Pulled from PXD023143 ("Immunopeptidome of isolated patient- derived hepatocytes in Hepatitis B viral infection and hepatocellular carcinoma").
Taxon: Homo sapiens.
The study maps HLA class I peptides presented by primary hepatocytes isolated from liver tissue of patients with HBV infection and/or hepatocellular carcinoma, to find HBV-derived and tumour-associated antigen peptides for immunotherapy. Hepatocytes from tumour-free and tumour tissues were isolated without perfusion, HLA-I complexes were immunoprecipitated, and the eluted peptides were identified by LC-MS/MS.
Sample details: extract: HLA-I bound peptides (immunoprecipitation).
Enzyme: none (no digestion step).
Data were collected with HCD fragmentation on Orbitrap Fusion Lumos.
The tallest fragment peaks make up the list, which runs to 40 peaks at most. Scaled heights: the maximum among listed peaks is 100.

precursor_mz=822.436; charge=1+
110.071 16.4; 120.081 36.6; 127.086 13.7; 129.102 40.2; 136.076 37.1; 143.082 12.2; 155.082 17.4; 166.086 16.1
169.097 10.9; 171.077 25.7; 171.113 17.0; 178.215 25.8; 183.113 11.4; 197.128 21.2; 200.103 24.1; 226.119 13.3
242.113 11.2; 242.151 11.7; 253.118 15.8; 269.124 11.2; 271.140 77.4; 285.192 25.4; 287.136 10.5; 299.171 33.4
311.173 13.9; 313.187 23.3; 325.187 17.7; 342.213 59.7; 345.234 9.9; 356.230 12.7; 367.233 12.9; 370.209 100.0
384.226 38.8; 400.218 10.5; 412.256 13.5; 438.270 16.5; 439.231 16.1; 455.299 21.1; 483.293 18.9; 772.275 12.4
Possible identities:
* AVAGAISSF, high, 95%
Share of listed intensity explained: 40%; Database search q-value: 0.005; From protein: CD99 antigen (CD99, P14209); Position in protein: 137-145; Species: Homo sapiens; Neutral mass: 821.429 Da; Residues the ladder does not order: A1-V2
Fragment annotation: [(166.086, "y1+"), (253.118, "y2+"), (171.113, "b2+"), (242.151, "b3+"), (299.171, "b4+"), (370.209, "b5+"), (483.293, "b6+"), (342.213, "a5+"), (455.299, "a6+"), (200.103, "internal-AGA"), (313.187, "internal-AGAI"), (120.081, "immonium F")]